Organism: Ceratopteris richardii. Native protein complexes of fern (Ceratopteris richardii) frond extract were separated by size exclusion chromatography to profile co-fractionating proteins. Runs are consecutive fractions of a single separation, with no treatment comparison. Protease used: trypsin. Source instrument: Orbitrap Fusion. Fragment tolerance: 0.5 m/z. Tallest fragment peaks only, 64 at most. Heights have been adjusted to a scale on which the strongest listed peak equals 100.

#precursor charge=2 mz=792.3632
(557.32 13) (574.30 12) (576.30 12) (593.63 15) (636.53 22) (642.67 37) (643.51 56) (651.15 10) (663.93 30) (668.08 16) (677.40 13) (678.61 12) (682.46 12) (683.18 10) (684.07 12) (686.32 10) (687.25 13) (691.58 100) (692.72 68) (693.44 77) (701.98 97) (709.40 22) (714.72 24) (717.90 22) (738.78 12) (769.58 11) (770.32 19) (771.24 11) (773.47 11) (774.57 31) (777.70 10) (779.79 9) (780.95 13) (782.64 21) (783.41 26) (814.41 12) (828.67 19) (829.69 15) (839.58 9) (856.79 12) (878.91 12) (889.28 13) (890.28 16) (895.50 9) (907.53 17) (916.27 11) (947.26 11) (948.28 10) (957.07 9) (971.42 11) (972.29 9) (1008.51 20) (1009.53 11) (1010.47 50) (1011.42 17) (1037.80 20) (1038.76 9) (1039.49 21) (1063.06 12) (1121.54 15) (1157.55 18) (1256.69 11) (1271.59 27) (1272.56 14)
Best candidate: DSPYLTHPVFNMY
Estimated confidence: very strong
Mods: none | Chemical formula: C74H102N16O21S | Error: -0.5 ppm | Share of listed intensity explained: 40% | Cleavages seen: 10 of 12 | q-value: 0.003 | Taxon: Ceratopteris richardii | Precursor neutral mass: 1582.712 Da | Peptide ends: one end was not made by the enzyme
Ion assignments:
(557.32 13)[?] (574.30 12)[y4] (576.30 12)[b5] (593.63 15)[?] (636.53 22)[?] (642.67 37)[y10^2+] (643.51 56)[?] (651.15 10)[?] (663.93 30)[?] (668.08 16)[?] (677.40 13)[b6] (678.61 12)[?] (682.46 12)[?] (683.18 10)[?] (684.07 12)[?] (686.32 10)[?] (687.25 13)[?] (691.58 100)[y11^2+] (692.72 68)[?] (693.44 77)[?] (701.98 97)[b12^2+] (709.40 22)[?] (714.72 24)[?] (717.90 22)[?] (738.78 12)[?] (769.58 11)[?] (770.32 19)[y6] (771.24 11)[y6 13C] (773.47 11)[?] (774.57 31)[?] (777.70 10)[?] (779.79 9)[?] (780.95 13)[?] (782.64 21)[?] (783.41 26)[precursor-H2O^2+] (814.41 12)[b7] (828.67 19)[?] (829.69 15)[?] (839.58 9)[?] (856.79 12)[?] (878.91 12)[?] (889.28 13)[?] (890.28 16)[?] (895.50 9)[?] (907.53 17)[y7] (916.27 11)[?] (947.26 11)[?] (948.28 10)[?] (957.07 9)[?] (971.42 11)[?] (972.29 9)[?] (1008.51 20)[y8] (1009.53 11)[y8 13C] (1010.47 50)[b9] (1011.42 17)[b9 13C] (1037.80 20)[?] (1038.76 9)[?] (1039.49 21)[?] (1063.06 12)[?] (1121.54 15)[y9] (1157.55 18)[b10] (1256.69 11)[?] (1271.59 27)[b11] (1272.56 14)[b11 13C]